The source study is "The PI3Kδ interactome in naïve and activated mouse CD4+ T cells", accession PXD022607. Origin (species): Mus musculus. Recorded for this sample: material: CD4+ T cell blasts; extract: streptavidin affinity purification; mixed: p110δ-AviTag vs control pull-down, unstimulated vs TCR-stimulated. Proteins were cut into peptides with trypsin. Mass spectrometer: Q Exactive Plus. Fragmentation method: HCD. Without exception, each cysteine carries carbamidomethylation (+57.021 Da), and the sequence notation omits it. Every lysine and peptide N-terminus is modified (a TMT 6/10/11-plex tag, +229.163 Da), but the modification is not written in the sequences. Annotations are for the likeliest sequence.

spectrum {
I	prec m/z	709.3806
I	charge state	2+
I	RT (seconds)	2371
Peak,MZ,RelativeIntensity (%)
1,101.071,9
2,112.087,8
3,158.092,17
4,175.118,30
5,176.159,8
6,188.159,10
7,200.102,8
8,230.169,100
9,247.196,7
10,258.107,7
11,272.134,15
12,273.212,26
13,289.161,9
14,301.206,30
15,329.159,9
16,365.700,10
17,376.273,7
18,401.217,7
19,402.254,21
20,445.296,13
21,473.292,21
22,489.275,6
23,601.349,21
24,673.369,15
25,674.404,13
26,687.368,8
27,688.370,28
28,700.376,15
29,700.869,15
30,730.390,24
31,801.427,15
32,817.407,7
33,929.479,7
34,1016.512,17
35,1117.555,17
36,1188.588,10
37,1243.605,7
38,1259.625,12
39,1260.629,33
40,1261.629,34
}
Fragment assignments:
101.071,immonium Q
112.087,immonium R-NH3
158.092,y1-NH3
175.118,y1
200.102,internal AQ
230.169,intact tag
258.107,internal QE
272.134,y3-NH3
273.212,a1
289.161,y3
301.206,b1
402.254,b2
445.296,a3
473.292,b3
489.275,y5
601.349,b4
688.370,y7
700.376,parent-H2O²⁺
700.869,parent-NH3²⁺
730.390,b5
801.427,b6
817.407,y8
929.479,b7
1016.512,b8
1117.555,y11
Potential peptides:
  ATAQEAQSLGGR, very high
Modified residues: only the fixed ones; Elemental formula: C55[13C]4H101N18[15N]O21; Calculated monoisotopic mass: 1416.7524 Da; Explained intensity: 72%; Cleavages seen: 10 of 11; Protein: Dehydrogenase/reductase SDR family member 1 (Dhrs1, Q99L04); Organism: Mus musculus; Precursor neutral mass: 1416.747 Da; Residues whose order the peaks leave open: none